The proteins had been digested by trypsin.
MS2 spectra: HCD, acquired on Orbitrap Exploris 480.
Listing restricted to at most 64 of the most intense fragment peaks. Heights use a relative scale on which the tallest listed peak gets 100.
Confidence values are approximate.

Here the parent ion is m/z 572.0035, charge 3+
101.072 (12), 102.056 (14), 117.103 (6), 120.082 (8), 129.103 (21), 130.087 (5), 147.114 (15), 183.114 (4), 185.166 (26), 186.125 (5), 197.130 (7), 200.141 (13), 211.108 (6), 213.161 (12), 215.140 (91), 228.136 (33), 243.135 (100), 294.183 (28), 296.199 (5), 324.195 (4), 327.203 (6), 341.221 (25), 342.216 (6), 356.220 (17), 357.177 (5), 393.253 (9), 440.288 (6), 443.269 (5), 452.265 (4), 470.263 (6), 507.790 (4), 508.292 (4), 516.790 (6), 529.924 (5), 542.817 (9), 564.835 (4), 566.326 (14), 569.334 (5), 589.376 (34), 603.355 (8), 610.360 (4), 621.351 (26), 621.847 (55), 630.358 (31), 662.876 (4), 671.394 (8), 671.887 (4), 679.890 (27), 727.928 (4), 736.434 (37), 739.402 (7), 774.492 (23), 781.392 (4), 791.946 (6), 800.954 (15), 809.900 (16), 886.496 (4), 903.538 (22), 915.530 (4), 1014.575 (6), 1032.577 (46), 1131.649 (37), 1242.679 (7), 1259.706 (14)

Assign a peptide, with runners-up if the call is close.
LELVQVEEGKPVVFK [0.99]

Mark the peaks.
101.072	Q immonium
102.056	E immonium
120.082	F immonium
129.103	y1-H2O
130.087	y1-NH3
147.114	y1
185.166	internal-LV-CO
186.125	internal-GK
197.130	y3++
200.141	internal-VQ-CO
213.161	internal-LV
215.140	a2
228.136	internal-VQ
243.135	b2
294.183	y2
296.199	internal-PVV
327.203	internal-VQV
341.221	internal-LVQ
356.220	b3
357.177	internal-QVE
393.253	y3
440.288	internal-LVQV
443.269	y8-H2O++
470.263	internal-ELVQ
507.790	y9-H2O++
508.292	y9-H2O++ M+1
516.790	y9++
566.326	y10++
589.376	y5
621.351	y11-H2O++
621.847	y11-NH3++
630.358	y11++
679.890	y12++
727.928	y13-NH3++
736.434	y13++
774.492	y7
791.946	y14-H2O++
800.954	y14++
903.538	y8
1014.575	y9-H2O
1032.577	y9
1131.649	y10
1242.679	y11-NH3
1259.706	y11

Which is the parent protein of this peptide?
Trigger factor (tig, A0A6N7ILF3, Desulfofundulus thermobenzoicus), residues 93 to 107; it is shared, with other genes numbering 1.

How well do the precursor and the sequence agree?
Referenced to the computed m/z of 571.9977, the error is +10.1 ppm.

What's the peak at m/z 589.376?
m/z 589.376 = y5; the last 5 residues (PVVFK), charge 1+.

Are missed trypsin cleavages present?
None.